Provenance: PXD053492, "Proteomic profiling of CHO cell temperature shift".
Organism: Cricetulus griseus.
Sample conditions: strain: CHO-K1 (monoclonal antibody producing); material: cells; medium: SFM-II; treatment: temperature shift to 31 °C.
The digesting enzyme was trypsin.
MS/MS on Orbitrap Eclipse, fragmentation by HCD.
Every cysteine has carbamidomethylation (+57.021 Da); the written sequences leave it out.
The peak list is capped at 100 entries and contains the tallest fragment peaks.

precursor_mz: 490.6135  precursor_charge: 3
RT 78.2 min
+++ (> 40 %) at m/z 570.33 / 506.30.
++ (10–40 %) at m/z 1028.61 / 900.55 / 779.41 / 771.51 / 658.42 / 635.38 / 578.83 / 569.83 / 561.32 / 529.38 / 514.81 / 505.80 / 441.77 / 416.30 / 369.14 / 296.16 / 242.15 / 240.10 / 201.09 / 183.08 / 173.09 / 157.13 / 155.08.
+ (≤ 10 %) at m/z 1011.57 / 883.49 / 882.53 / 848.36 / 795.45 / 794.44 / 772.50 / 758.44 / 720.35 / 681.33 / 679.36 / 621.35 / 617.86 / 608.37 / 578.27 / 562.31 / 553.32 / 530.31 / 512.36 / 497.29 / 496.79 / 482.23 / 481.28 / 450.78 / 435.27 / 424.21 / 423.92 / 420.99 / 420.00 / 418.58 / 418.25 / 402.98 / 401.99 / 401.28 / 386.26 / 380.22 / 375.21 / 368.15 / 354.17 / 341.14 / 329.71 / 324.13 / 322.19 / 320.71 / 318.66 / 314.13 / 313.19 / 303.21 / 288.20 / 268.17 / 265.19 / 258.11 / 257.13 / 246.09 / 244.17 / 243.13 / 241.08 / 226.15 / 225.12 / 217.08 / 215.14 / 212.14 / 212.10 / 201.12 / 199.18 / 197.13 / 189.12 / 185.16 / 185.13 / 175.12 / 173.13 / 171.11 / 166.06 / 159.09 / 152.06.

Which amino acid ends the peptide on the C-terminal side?
Lysine (K)

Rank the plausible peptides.
EALQQELELLRK [firm, 99%]

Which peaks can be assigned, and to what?
157.13 (internal AL-CO), 173.09 (a2), 183.08 (b2-H2O), 185.13 (internal AL), 201.09 (b2), 215.14 (internal EL-CO), 225.12 (internal EL-H2O), 240.10 (internal QE-H2O), 242.15 (internal LQ), 243.13 (internal EL), 257.13 (internal QQ), 258.11 (internal QE), 265.19 (y4++), 296.16 (b3-H2O), 303.21 (y2), 313.19 (internal ALQ), 320.71 (y5-H2O++), 329.71 (y5++), 386.26 (y6++), 416.30 (y3), 423.92 (y10+++), 441.77 (y7-H2O++), 450.78 (y7++), 505.80 (y8-H2O++), 506.30 (y8-NH3++), 514.81 (y8++), 529.38 (y4), 569.83 (y9-H2O++), 570.33 (y9-NH3++), 578.83 (y9++), 635.38 (y10++), 658.42 (y5), 771.51 (y6), 882.53 (y7-H2O), 900.55 (y7), 1028.61 (y8)